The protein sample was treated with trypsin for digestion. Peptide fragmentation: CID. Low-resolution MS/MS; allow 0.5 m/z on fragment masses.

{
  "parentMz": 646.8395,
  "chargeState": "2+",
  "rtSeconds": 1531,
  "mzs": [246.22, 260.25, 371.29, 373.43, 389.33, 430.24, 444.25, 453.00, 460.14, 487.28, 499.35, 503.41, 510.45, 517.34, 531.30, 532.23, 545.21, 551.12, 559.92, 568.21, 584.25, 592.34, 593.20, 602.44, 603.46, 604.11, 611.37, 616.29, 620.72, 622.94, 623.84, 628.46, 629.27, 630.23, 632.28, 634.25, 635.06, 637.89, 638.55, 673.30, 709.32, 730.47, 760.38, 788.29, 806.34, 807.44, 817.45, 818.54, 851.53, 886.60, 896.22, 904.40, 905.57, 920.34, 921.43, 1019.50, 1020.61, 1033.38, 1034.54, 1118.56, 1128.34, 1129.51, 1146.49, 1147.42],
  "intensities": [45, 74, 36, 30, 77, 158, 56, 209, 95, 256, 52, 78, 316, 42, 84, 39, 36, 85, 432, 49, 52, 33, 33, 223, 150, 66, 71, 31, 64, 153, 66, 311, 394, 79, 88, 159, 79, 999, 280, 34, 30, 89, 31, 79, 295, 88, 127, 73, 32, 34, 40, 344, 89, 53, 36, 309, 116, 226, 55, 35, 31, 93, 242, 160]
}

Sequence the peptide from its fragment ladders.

Precursor (2+) at m/z 646.8395: neutral mass 1291.664 Da.

y series, C-terminal residue first, counted from water plus a proton (19.018):
y2 260.25: +241.23 = a gap (could be K/Q + L/I, in either order)
y4 487.28: +227.03 = a gap (could be A + R, or K/Q + V, or L/I + N, in either order)
y5 602.44: +115.16 = D
y6 730.47: +128.03 = K/Q
y7 817.45: +86.98 = S
y8 904.40: +86.95 = S
y9 1019.50: +115.10 = D
Taking the last y ion from MH+ leaves 273.17 = a gap (could be S + W, in either order)

In the b series, reading runs from the N-terminus and begins at a proton (1.007):
b ion 806.34: +805.33 = unidentified residues
b ion 920.34: +114.00 = N
b ion 1033.38: +113.04 = L/I
b ion 1146.49: +113.11 = L/I
The gap from the last b ion to the whole peptide (MH+, less water) is 128.17, which corresponds to K/Q

These singly charged ions give only part of the sequence: <273.17>DSS(K/Q)DNLL(K/Q). Read L as L or I.

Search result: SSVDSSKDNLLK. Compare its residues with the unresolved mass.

The gap of 273.17 is SSV, calculated 273.132.
Its calculated mass is 1291.662 Da, and the precursor gives 1291.664.

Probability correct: 0.99
Assignments:
246.22 a3
260.25 y2
453.00 y8^2
487.28 y4
510.45 y9^2
545.21 b6-18
559.92 y10^2
584.25 y5-18
602.44 y5
637.89 parent-18^2
638.55 parent-17^2
673.30 b7-18
730.47 y6
788.29 b8-18
806.34 b8
807.44 b8+i
817.45 y7
818.54 y7+i
904.40 y8
905.57 y8+i
920.34 b9
921.43 b9+i
1019.50 y9
1020.61 y9+i
1033.38 b10
1034.54 b10+i
1129.51 b11-17
1146.49 b11
1147.42 b11+i